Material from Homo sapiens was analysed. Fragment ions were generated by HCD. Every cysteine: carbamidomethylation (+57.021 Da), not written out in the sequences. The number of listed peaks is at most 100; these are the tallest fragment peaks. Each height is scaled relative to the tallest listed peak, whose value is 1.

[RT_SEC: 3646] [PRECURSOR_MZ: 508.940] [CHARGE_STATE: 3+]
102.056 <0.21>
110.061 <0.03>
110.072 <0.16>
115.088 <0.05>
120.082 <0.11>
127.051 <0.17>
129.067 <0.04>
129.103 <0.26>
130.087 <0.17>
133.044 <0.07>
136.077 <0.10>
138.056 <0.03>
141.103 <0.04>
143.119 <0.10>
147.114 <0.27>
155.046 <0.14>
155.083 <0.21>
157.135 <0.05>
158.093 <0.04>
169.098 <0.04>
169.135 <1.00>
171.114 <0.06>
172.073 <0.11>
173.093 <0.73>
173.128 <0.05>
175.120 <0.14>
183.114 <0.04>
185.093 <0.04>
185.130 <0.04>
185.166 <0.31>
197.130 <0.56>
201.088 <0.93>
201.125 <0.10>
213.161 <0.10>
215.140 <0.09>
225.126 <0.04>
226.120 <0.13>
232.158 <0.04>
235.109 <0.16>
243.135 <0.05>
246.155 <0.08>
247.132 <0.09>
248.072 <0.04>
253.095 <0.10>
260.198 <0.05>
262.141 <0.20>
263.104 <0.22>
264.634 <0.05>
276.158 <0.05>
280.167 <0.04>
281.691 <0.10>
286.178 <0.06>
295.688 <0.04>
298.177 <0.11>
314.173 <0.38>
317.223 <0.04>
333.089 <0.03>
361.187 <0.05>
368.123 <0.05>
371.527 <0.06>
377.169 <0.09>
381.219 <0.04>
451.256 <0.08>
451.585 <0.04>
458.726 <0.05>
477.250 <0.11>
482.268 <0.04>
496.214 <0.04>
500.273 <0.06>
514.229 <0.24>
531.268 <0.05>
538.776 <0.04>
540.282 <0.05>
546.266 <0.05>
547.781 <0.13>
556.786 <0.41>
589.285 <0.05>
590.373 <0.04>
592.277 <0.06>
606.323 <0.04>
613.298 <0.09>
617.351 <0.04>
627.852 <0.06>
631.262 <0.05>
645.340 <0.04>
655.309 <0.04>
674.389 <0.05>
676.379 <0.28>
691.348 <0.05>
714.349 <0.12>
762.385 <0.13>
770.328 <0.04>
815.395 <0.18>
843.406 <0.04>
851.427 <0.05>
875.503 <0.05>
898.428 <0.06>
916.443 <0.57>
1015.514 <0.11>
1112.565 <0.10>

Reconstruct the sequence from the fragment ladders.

The precursor at m/z 508.940 with charge 3+ has a neutral mass of 1523.798 Da.

The y series is read from the C-terminus and starts from water plus a proton (19.018):
y1 147.114: +128.096 = K
y2 262.141: +115.027 = D
y3 377.169: +115.028 = D
y4 514.229: +137.060 = H
y5 613.298: +99.069 = V
y6 714.349: +101.051 = T
y7 815.395: +101.046 = T
y8 916.443: +101.048 = T
y9 1015.514: +99.071 = V
y10 1112.565: +97.051 = P
From: last y ion; to: whole peptide (MH+); difference: 412.24 = a stretch of undetermined residues

b-ion ladder, read starting at the N-terminus, from a single proton (1.007):
b2 201.088: +200.081 = a gap, perhaps A + E
b3 314.173: +113.085 = L/I

b 314.173 plus y 1112.565 differs from the neutral mass plus two protons by 99.07 = V

These steps get as far as {200.081}LVPVTTTVHDDK, leaving the gaps open. Leu and Ile weigh the same, so both are written L.

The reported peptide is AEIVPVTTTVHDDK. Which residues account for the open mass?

AE weighs 200.080, for the gap of 200.081.
Its calculated mass is 1523.783 Da, and the precursor gives 1523.798.

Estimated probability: 99%
Annotation:
102.056	imm. E
110.072	imm. H
129.103	y1-18
130.087	y1-17
147.114	y1
169.135	int. VP-28
173.093	a2
173.128	int. VT-28
183.114	int. VT-18
185.166	int. IV-28
197.130	int. VP
201.088	b2
201.125	int. VT
213.161	int. IV
215.140	int. EI-28
225.126	int. EI-18
243.135	int. EI
253.095	int. HD
262.141	y2
280.167	int. PVT-18
286.178	a3
298.177	int. PVT
314.173	b3
368.123	int. HDD
377.169	y3
458.726	y8(2+)
496.214	y4-18
500.273	int. PVTTT
514.229	y4
547.781	y10-18(2+)
556.786	y10(2+)
606.323	y11(2+)
613.298	y5
714.349	y6
815.395	y7
898.428	y8-18
916.443	y8
1015.514	y9
1112.565	y10